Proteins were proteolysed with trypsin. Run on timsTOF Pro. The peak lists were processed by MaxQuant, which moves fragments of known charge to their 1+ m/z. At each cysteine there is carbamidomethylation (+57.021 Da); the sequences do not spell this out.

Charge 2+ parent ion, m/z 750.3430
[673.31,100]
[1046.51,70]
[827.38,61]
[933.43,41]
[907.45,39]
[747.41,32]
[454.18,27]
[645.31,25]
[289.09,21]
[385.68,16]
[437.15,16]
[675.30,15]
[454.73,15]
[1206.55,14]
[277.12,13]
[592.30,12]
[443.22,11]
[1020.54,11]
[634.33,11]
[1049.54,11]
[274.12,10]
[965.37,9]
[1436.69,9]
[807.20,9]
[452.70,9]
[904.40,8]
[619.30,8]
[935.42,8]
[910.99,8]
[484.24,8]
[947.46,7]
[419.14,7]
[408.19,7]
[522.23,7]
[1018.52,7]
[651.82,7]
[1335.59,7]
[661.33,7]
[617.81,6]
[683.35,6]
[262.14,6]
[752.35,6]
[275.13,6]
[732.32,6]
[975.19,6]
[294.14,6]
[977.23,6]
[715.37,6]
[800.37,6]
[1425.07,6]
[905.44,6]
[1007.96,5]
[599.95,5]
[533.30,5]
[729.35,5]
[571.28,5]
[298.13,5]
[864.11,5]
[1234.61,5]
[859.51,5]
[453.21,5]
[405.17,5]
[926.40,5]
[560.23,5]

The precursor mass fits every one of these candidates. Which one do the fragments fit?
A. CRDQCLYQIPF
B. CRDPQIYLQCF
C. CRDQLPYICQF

Select C (CRDQLPYICQF). Matched b and y ions by option: 1 for A, 4 for B and 9 for C.

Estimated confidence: confident, 99%
Interpreted peaks:
y2-NH3: 277.12
y2: 294.14
b6(2+): 385.68
y3-NH3: 437.15
y3: 454.18
b4: 560.23
a5: 645.31
y10-H2O(2+): 661.33
b5: 673.31
b6-H2O: 752.35
y6: 827.38
b7: 933.43
a8: 1018.52
b8: 1046.51
b9: 1206.55